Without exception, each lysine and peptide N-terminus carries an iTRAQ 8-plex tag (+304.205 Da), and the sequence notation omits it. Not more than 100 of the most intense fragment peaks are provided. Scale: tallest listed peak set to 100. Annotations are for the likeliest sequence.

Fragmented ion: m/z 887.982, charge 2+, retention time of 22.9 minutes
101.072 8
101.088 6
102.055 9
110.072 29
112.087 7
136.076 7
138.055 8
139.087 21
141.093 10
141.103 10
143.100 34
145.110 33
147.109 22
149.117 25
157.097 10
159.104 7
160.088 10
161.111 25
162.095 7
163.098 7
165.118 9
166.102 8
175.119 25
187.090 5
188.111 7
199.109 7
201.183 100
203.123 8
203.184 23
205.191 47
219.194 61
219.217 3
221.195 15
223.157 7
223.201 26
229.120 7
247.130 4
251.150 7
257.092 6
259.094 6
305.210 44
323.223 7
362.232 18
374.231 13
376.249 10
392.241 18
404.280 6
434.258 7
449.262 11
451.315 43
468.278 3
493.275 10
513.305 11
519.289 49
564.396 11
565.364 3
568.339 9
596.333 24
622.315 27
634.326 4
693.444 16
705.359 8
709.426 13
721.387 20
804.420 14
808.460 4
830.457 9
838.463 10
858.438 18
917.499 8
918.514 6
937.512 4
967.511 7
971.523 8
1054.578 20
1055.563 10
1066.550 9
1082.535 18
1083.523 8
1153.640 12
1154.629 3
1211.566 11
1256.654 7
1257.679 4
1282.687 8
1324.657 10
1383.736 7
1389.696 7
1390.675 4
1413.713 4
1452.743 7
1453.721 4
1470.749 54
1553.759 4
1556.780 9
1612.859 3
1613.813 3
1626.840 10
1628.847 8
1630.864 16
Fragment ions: y1 = 175.119, y5 = 519.289, y6 = 634.326, y7 = 705.359, y8 = 804.420, y9 = 917.499, y10 = 1054.578, y11 = 1153.640, y12 = 1282.687, y13 = 1413.713, b1 = 362.232, b2 = 493.275, b3 = 622.315, b4 = 721.387, b5 = 858.438, b6 = 971.523, b9 = 1256.654, immonium E = 102.055, immonium H = 110.072, immonium R-NH3 = 112.087
Candidate: GMEVHIVADAVSSR, probability 0.90
Chemical formula: C68[13C]7H127N22[15N]O24S
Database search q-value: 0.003
Likely co-fragmented peptide: SGFIEEDELK/2 at m/z 887.99, with b3 = 596.333, y3 = 693.444, b5 = 838.463, y5 = 937.512, b6 = 967.511, b7 = 1082.535, b8 = 1211.566, b9 = 1324.657, y9 = 1383.736

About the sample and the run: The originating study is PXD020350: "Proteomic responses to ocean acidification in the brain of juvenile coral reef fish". Taxonomy: Acanthochromis polyacanthus. Conditions of this sample: material: whole brain; time: juvenile, 5 weeks old; extract: protein, tryptic peptides, SCX fractionated; mixed channels: control and elevated CO2 (short-term, long-term, inter-generational) for sensitive and tolerant parental phenotypes. The digesting enzyme was trypsin. The peptides were measured on Q Exactive HF.